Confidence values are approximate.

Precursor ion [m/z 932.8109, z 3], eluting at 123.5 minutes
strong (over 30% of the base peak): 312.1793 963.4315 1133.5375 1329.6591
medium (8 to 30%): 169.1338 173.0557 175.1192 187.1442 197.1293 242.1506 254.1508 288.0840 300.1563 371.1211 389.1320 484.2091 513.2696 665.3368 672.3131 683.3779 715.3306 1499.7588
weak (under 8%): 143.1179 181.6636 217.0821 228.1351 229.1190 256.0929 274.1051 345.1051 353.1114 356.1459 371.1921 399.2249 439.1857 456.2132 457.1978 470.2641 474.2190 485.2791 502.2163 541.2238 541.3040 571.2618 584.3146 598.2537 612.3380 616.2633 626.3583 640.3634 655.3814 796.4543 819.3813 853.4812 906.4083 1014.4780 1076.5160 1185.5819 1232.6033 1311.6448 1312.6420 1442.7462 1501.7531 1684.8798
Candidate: DGDTLGGVVEAVALGLPVGLGSFTSGDHR
Confidence in the match: confident
Alternatives: none in contention
Modifications: none
Molecular formula: C121H194N34O42
Matched intensity: 79%
Backbone bonds with an ion: 20 of 28
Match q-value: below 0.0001
Order taken from the database: D1-G2, V9-A11, V12-L14, S25-D27
Peak identities:
1329.66 y13
312.18 y2
1133.54 y11
963.43 y9
389.13 b4
371.12 b4-H2O
665.34 y13++
288.08 b3
1499.76 y15
175.12 y1
300.16 int VEA
169.13 int PV-CO
484.21 b5-H2O
254.15 int PVG
715.33 b8
173.06 b2
672.31 y6
197.13 int PV
242.15 int AVA
217.08 int DT
1312.64 y13-NH3
819.38 y7
371.19 int EAVA
1311.64 b28++
1442.75 y14
906.41 y8
274.11 int GDT
502.22 b5
1232.60 y12
229.12 int VE
399.22 int VVEA
598.25 b7-H2O
1076.52 y10
571.26 y5
474.22 a5
1014.48 b11
616.26 b7
228.14 int LGG
256.09 int GDT-H2O
541.22 b6-H2O

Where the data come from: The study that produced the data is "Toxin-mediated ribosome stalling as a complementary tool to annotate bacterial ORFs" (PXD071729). In terms of species, the sample is from Mycobacterium tuberculosis H37Rv. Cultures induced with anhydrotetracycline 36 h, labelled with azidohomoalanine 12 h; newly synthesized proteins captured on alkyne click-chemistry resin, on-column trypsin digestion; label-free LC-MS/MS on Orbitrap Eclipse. Protease for the digest: trypsin. Mass spectrometer: Orbitrap Eclipse.